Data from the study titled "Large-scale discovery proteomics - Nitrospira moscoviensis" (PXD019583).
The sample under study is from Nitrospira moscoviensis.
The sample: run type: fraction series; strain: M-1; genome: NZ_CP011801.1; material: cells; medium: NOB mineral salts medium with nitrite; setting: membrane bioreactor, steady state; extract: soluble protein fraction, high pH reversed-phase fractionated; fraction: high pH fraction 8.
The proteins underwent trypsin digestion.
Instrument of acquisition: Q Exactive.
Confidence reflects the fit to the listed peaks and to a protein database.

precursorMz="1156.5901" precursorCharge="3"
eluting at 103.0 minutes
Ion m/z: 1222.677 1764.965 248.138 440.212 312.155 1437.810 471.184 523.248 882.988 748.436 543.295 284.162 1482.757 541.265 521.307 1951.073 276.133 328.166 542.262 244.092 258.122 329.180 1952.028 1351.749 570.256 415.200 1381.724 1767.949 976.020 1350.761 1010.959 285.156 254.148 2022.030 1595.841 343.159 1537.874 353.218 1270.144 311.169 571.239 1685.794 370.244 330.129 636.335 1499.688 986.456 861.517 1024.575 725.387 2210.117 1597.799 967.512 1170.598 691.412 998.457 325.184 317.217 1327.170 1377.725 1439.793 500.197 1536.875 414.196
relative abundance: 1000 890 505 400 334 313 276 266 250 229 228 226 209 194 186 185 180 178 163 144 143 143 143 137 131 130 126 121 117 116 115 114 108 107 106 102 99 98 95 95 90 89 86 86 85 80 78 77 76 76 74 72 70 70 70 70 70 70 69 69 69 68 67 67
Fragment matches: 317.217: y3 | 521.307: y5 | 691.412: y7 | 748.436: y8 | 861.517: y9 | 1024.575: y10 | 1222.677: y12 | 1437.810: y14 | 1536.875: y15 | 1764.965: y17 | 882.988: y17++ | 976.020: y18++ | 1270.144: y24++ | 276.133: b2 | 967.512: y18-NH3++ | 258.122: b2-H2O | 471.184: b4-NH3 | 570.256: b5-NH3 | 1499.688: b14-H2O | 248.138: a2 | 285.156: internal GGLG | 311.169: internal VQT-H2O | 312.155: internal PDV | 328.166: internal PMV | 329.180: internal VQT | 330.129: internal AEE | 343.159: internal DVQ | 415.200: internal PMVS | 440.212: internal PDVQ | 543.295: internal PMVSK | 1537.874: y15 isotope
Call: QFPDVQTIAEESTAWPMVSKPTYLGGLGFGLK
Probability correct: 90%
Could also be: n/a
Mods: none
Formula: C160H243N37O47S
Theoretical neutral mass: 3466.7483 Da
Explained intensity: 64%
Protein match: 1,4-alpha-glucan branching enzyme GlgB (glgB, A0A0K2GH17)
Position in protein: 366-397
Species: Nitrospira moscoviensis
Measured neutral mass: 3466.748 Da